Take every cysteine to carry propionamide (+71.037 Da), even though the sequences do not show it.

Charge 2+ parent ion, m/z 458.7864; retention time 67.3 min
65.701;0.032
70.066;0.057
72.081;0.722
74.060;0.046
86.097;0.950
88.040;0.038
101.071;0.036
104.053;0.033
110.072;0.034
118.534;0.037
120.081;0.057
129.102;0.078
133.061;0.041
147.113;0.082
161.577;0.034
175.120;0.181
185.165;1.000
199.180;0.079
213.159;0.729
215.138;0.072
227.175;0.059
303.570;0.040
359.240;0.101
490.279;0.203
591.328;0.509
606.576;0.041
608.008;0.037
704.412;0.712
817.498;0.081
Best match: VLLTMIAR [99%]
PTMs: none
Precursor mass error: +0.8 ppm
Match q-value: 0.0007
Protein: Vesicle-trafficking protein SEC22b (SEC22B, F1MLE8)
Protein positions: 2-9
Fragment matches: {"72.081": "immonium V", "74.060": "immonium T", "86.097": "immonium L/I", "104.053": "immonium M", "175.120": "y1", "185.165": "a2", "199.180": "internal LL-CO", "213.159": "b2", "215.138": "internal LT", "227.175": "internal LL", "359.240": "y3", "490.279": "y4", "591.328": "y5", "704.412": "y6", "817.498": "y7"}

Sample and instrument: The sample was prepared from Bos taurus. Experimental condition: strain: German Holstein; material: kidney cortex and medulla; medium: total mixed ration, 15% crude protein. The proteins were cleaved with trypsin. Instrument for these spectra: Q Exactive HF.